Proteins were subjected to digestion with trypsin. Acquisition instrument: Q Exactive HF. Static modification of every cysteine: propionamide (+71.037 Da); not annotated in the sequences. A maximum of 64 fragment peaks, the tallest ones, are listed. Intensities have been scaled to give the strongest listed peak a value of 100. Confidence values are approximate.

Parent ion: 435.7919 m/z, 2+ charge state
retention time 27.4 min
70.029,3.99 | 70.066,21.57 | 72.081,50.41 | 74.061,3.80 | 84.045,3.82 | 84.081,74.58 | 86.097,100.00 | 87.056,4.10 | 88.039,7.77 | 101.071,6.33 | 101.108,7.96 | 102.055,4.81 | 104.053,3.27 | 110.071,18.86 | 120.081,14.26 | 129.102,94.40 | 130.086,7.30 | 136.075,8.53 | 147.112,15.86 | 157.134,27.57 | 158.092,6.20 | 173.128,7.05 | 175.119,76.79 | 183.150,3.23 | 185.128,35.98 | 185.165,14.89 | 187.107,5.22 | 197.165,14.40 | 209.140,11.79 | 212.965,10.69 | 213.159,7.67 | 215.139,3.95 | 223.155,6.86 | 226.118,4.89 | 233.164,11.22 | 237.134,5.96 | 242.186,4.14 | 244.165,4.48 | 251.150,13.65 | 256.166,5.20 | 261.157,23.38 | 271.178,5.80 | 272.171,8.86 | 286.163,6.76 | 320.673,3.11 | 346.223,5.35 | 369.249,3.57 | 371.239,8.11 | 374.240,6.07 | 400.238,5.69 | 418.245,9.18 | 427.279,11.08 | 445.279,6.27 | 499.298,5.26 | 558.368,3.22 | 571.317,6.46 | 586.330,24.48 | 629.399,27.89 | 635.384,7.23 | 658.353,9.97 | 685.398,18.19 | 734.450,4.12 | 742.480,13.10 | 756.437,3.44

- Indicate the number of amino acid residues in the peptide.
  8 residues in total.

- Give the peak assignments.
  immonium K-NH3 = 84.081, immonium L/I = 86.097, immonium N = 87.056, a1 = 101.108, y1-H2O = 129.102, y1-NH3 = 130.086, y1 = 147.112, b2 = 242.186, internal-ALA = 256.166, y2 = 261.157, internal-IALA = 369.249, y3 = 374.240, precursor-NH3++ = 427.279, y4 = 445.279, y5 = 558.368, y6 = 629.399, y7 = 742.480

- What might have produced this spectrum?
  1. KIALALNK [0.99]
Probably co-isolated: LAVSQVPR, charge 2, m/z 435.26; its peaks: y1 = 175.119, b2 = 185.128, y2 = 272.171, y3 = 371.239, y4 = 499.298, y5 = 586.330, y6 = 685.398, y7 = 756.437